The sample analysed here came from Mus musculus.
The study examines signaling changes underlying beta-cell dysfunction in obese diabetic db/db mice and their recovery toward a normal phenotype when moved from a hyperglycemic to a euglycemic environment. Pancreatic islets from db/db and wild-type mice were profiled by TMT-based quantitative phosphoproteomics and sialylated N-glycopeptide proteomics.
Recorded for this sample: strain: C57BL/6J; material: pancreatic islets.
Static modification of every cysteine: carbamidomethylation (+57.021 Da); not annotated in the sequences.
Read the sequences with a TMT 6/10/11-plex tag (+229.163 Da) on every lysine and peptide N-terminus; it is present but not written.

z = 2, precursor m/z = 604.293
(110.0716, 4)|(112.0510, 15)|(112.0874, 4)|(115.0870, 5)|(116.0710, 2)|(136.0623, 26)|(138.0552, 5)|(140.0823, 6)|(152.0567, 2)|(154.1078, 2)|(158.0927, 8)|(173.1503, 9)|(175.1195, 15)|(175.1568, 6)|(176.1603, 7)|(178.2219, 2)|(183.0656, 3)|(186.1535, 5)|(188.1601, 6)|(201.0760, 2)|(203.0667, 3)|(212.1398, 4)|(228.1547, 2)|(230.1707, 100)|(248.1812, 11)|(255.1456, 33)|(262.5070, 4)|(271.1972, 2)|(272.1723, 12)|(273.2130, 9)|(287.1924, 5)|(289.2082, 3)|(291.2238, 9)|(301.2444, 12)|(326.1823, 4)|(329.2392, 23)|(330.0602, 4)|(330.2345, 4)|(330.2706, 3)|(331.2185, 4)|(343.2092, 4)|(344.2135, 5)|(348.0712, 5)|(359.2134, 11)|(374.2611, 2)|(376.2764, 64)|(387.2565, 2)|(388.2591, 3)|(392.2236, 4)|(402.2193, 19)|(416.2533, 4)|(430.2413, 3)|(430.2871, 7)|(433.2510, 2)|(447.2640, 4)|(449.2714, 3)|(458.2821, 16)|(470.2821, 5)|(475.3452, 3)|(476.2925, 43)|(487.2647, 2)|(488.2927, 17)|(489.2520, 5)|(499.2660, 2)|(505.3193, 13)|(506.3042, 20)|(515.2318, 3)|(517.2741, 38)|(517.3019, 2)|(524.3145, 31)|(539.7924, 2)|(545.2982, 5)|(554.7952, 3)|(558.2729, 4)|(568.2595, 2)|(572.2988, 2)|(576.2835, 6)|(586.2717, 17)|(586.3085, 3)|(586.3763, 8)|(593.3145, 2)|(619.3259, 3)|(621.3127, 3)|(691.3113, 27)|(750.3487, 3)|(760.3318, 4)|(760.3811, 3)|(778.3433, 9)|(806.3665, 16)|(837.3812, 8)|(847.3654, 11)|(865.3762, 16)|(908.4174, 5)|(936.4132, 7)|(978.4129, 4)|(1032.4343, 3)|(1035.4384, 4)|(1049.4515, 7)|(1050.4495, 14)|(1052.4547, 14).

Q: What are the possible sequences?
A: GN(+0.98)SSDSSAPR - 0.99

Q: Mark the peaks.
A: 112.0874 = Imm-R-NH3 | 158.0927 = y1-NH3 | 175.1195 = y1 | 230.1707 = whole tag | 255.1456 = y2-NH3 | 272.1723 = y2 | 287.1924 = b1 | 326.1823 = y3-NH3 | 343.2092 = y3 | 402.2193 = b2 | 430.2413 = y4 | 489.2520 = b3 | 499.2660 = y5-H2O | 517.2741 = y5 | 558.2729 = b4-H2O | 576.2835 = b4 | 691.3113 = b5 | 750.3487 = a6 | 760.3318 = b6-H2O | 778.3433 = b6 | 806.3665 = y8 | 837.3812 = a7 | 847.3654 = b7-H2O | 865.3762 = b7 | 908.4174 = a8 | 936.4132 = b8

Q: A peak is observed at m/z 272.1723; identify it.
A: The m/z 272.1723 peak is y2, meaning the last 2 residues (PR), charge 1+.

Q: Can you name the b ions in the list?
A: b1, b2, b3, b4, b5, b6, b7 and b8.

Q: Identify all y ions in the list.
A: y1, y2, y3, y4, y5 and y8.